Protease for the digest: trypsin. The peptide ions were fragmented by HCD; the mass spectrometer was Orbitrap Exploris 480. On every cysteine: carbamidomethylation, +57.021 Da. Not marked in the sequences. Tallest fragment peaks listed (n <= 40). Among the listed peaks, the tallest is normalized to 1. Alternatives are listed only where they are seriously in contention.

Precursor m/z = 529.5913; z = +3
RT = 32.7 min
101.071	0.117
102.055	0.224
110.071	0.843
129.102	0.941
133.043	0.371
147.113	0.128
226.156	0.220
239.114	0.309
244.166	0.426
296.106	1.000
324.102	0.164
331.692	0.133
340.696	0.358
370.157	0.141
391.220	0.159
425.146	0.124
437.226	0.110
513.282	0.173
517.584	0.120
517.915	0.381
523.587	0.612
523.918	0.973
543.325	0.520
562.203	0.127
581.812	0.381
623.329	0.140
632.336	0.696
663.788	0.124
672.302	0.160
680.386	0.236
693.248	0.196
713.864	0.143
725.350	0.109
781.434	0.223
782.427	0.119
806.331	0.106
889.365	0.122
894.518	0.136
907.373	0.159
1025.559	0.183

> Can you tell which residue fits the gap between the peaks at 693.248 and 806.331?
Spacing 113.083 -> leucine or isoleucine (L/I), residue mass 113.084.

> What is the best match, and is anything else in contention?
CYTHMITHGNKPK
Confidence: very strong, 99%

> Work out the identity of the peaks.
110.071 is H immonium | 129.102 is y1-18 | 133.043 is a1 | 147.113 is y1 | 226.156 is y2-18 | 239.114 is internal TH | 244.166 is y2 | 296.106 is a2 | 324.102 is b2 | 340.696 is y6^2 | 370.157 is internal THM | 391.220 is y7^2 | 425.146 is b3 | 437.226 is internal HGNK | 513.282 is y9^2 | 523.587 is parent-18^3 | 523.918 is parent-17^3 | 543.325 is y5 | 562.203 is b4 | 581.812 is y10^2 | 623.329 is y11-18^2 | 632.336 is y11^2 | 663.788 is b11-17^2 | 672.302 is b11^2 | 680.386 is y6 | 693.248 is b5 | 713.864 is y12^2 | 781.434 is y7 | 806.331 is b6 | 889.365 is b7-18 | 894.518 is y8 | 907.373 is b7 | 1025.559 is y9

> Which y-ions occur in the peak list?
y1, y2, y5, y6, y7, y8, y9, y10, y11 and y12.

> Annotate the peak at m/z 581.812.
At m/z 581.812 the ion is y10^2, which denotes the last 10 residues (HMITHGNKPK), charge 2+.

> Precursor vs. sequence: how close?
The error is +1.7 ppm, given a calculated m/z of 529.5904.

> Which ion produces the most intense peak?
The ion observed at m/z 296.106 is a2. It represents the first 2 residues (CY), charge 1+, minus CO.